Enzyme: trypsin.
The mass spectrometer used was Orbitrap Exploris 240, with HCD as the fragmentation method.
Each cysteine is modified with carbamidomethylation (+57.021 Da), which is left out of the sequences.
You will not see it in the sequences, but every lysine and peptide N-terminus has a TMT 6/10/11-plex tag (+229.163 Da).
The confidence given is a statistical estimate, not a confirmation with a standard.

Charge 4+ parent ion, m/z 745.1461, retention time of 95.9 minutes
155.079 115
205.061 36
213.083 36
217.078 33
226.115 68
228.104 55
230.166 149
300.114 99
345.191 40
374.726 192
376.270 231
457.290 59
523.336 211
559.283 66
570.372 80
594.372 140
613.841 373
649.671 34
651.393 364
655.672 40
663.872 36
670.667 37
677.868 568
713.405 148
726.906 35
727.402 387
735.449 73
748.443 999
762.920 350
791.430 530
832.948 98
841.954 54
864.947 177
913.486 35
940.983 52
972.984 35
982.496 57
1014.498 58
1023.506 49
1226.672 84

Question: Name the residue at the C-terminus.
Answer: The residue is lysine (K).

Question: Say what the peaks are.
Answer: 155.079 = internal PG, 205.061 = internal GM[Oxidation], 217.078 = internal SE, 226.115 = internal PGA, 230.166 = whole tag, 345.191 = b1, 374.726 = y5^2, 376.270 = y1, 523.336 = y2, 559.283 = b3, 594.372 = y3, 613.841 = b9^2, 651.393 = y4, 677.868 = b10^2, 727.402 = b11^2, 748.443 = y5, 762.920 = b12^2, 791.430 = b13^2, 864.947 = b14^2, 972.984 = b16^2, 1014.498 = b17-H2O^2, 1023.506 = b17^2, 1226.672 = b9

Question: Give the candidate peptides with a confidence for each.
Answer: DVDRIIGLDQVAGM[Oxidation]SETALPGAFK
Reliability: near certain, 99%
Close rivals: nothing close

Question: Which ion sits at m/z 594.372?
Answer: The peak at m/z 594.372 is the ion y3, which here means the last 3 residues (AFK), charge 1+.